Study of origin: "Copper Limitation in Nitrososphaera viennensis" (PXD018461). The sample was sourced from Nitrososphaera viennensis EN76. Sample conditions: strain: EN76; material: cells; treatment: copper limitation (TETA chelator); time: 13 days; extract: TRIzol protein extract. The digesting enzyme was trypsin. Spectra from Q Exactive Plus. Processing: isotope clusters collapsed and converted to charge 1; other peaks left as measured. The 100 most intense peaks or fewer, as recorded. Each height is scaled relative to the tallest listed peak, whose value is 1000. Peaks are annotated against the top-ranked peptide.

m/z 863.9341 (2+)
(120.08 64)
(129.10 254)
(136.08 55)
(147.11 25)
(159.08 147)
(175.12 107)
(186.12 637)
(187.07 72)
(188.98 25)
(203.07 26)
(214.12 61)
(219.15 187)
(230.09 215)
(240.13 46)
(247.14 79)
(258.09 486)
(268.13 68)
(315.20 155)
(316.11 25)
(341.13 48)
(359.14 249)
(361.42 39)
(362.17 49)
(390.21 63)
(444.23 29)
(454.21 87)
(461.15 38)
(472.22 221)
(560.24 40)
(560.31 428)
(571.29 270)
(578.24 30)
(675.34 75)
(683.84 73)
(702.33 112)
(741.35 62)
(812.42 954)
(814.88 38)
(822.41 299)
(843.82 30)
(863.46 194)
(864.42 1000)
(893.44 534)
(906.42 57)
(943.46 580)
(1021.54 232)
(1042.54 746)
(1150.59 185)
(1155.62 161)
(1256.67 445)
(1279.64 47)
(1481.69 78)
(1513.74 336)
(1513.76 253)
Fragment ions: 147.11: y_1, 315.20: y_3, 812.42: y_8, 943.46: y_9, 1042.54: y_10, 1155.62: y_11, 1256.67: y_12, 1513.76: y_14, 214.12: b_2, 129.10: y_1-H2O, 186.12: a_2, 159.08: AS internal, 230.09: PC[Carbamidomethyl]-CO internal, 258.09: PC[Carbamidomethyl] internal, 341.13: PC[Carbamidomethyl]T-H2O internal, 359.14: PC[Carbamidomethyl]T internal, 472.22: PC[Carbamidomethyl]TI internal, 702.33: PC[Carbamidomethyl]TIVM internal
Candidate: NVPC[Carbamidomethyl]TIVMPQNASPAK (high)
Molecular formula: C73H123N21O23S2; Calculated mass: 1725.8542 Da; Error: -0.3 ppm; Explained intensity: 53%; Backbone bonds with an ion: 8 of 15; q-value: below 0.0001; Source protein: threonine ammonia-lyase (ilvA, A0A060HEX9); Species: Nitrososphaera viennensis; Neutral mass: 1725.854 Da; Residues the ladder does not order: N1-V2, P3-C4, P9-S13, P14-A15